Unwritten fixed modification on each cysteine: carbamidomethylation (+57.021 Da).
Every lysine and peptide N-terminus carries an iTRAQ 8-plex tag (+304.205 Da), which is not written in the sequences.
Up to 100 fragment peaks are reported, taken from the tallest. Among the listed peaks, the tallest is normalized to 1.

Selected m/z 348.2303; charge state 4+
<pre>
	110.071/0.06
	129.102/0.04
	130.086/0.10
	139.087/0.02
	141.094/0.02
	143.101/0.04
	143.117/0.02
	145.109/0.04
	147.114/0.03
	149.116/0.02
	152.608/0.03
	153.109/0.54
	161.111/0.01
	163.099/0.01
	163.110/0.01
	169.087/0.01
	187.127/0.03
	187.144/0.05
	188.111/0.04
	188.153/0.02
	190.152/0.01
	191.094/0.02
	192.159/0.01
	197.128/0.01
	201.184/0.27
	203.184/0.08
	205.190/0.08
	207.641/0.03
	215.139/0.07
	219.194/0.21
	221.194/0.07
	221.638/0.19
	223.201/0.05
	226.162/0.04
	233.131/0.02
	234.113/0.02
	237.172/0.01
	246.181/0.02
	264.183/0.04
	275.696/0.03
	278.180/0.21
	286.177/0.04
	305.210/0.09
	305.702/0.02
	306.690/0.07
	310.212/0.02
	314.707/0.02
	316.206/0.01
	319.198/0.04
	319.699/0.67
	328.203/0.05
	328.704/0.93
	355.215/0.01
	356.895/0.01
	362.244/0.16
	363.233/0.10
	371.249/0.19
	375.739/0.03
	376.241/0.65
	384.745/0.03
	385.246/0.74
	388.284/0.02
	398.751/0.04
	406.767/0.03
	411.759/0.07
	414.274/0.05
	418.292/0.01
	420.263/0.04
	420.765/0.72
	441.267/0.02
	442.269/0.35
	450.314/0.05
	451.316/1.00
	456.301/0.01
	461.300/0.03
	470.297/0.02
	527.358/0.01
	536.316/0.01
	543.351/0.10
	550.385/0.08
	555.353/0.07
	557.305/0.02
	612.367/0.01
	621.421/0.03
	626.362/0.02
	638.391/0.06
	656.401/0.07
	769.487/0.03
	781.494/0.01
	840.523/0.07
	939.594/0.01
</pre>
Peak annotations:
  451.316 y1
  226.162 y1 2+
  550.385 y2
  275.696 y2 2+
  621.421 y3
  442.269 b1
  221.638 b1 2+
  555.353 b2
  278.180 b2 2+
  656.401 b3
  328.704 b3 2+
  769.487 b4
  385.246 b4 2+
  840.523 b5
  420.765 b5 2+
  939.594 b6
  470.297 b6 2+
  638.391 b3-H2O
  319.699 b3-H2O 2+
  376.241 b4-H2O 2+
  411.759 b5-H2O 2+
  414.274 a1
  527.358 a2
  187.144 int(IT-CO)
  197.128 int(IT-H2O)
  215.139 int(IT)
  286.177 int(TLA)
  110.071 imm. H
  305.210 tag ion
Candidate peptides:
- HITLAVK: 0.99
Modified residues: only the fixed ones
Theoretical neutral mass: 1388.8965 Da
Error: -3.2 ppm
Share of listed intensity explained: 67%
Cleavages seen: 6 of 6
Protein: Histone H2A (PTTT1_LOCUS54845, A0A8J9X9J9)
Observed mass: 1388.892 Da

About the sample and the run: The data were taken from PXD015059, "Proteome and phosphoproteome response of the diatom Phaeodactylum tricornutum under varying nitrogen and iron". Biological source: Phaeodactylum tricornutum. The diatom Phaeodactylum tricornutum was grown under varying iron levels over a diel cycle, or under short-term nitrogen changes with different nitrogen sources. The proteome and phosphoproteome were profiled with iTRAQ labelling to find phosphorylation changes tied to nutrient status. The sample: material: cells. Protein cleavage by trypsin. The measurements were made on LTQ Orbitrap Velos.